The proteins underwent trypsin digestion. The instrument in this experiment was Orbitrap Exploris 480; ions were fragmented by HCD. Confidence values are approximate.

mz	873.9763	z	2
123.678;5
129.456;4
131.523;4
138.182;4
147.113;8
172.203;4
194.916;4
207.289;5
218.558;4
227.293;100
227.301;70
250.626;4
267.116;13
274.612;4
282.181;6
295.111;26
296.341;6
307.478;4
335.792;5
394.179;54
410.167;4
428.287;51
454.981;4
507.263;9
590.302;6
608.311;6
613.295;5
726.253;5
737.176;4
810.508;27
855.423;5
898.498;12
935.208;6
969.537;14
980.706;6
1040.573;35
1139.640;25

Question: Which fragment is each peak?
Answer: 394.179 b3 | 428.287 y4 | 1040.573 y10 | 295.111 b2 | 1139.640 y11 | 969.537 y9 | 267.116 a2 | 898.498 y8 | 507.263 b4 | 147.113 y1 | 608.311 b5 | 590.302 b5-H2O | 282.181 internal-PLA

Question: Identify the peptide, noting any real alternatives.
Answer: M[Oxidation]FVLTVAAENQVPLAK
Est. probability: 0.99
Runners-up: nothing close

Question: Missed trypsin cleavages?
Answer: It has none.

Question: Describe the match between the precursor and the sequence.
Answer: The error is -0.3 ppm relative to the theoretical m/z of 873.9766.

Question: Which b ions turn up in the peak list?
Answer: b2, b3, b4 and b5.